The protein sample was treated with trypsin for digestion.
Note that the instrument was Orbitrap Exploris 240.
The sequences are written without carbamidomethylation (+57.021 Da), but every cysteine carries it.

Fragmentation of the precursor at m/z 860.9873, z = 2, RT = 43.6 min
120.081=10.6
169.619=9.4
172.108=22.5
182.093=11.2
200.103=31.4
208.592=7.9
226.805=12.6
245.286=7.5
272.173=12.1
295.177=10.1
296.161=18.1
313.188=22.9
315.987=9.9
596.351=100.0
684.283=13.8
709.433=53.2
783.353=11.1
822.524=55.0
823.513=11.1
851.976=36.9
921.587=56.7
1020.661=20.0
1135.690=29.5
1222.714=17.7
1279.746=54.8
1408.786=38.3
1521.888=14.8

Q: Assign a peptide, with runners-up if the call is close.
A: QALEGSDVVIIPAGVPR (prob. 99%)

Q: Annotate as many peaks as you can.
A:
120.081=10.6 ?
169.619=9.4 ?
172.108=22.5 a2
182.093=11.2 b2-18
200.103=31.4 b2
208.592=7.9 ?
226.805=12.6 ?
245.286=7.5 ?
272.173=12.1 y2
295.177=10.1 b3-18
296.161=18.1 b3-17
313.188=22.9 b3
315.987=9.9 ?
596.351=100.0 y6
684.283=13.8 b7-17
709.433=53.2 y7
783.353=11.1 b8-17
822.524=55.0 y8
823.513=11.1 ?
851.976=36.9 precursor-18^2
921.587=56.7 y9
1020.661=20.0 y10
1135.690=29.5 y11
1222.714=17.7 y12
1279.746=54.8 y13
1408.786=38.3 y14
1521.888=14.8 y15

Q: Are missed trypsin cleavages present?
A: Count: 0.

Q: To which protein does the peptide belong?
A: Malate dehydrogenase (OLEA9_A026118, A0A8S0PLI9), residues 99 to 115 (shared; other genes: 2).

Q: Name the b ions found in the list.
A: b2 and b3.